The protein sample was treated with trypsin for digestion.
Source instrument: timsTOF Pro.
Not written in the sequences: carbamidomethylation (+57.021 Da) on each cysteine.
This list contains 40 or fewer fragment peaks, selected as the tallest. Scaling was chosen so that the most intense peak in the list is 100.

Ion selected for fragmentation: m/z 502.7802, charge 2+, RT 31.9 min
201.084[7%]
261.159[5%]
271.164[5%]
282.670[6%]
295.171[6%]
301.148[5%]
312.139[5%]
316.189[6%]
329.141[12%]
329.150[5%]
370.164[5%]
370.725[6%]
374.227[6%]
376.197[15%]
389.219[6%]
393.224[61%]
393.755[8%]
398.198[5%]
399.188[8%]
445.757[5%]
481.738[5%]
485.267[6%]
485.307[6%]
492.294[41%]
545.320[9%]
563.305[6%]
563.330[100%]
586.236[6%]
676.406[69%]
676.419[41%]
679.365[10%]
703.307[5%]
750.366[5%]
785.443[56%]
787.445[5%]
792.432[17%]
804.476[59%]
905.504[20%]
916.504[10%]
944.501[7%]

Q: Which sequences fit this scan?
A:
1. AEQLAVFAR: 99%

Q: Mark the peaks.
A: 201.084 is b2; 301.148 is a3; 329.141 is b3; 376.197 is y3-17; 389.219 is int. AVFA; 393.224 is y3; 492.294 is y4; 563.330 is y5; 676.419 is y6; 787.445 is y7-17; 804.476 is y7; 916.504 is y8-17

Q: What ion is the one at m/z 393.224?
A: That peak, m/z 393.224, is y3: the last 3 residues (FAR), charge 1+.

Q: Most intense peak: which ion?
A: mz=563.330; ion=y5; description=the last 5 residues (AVFAR), charge 1+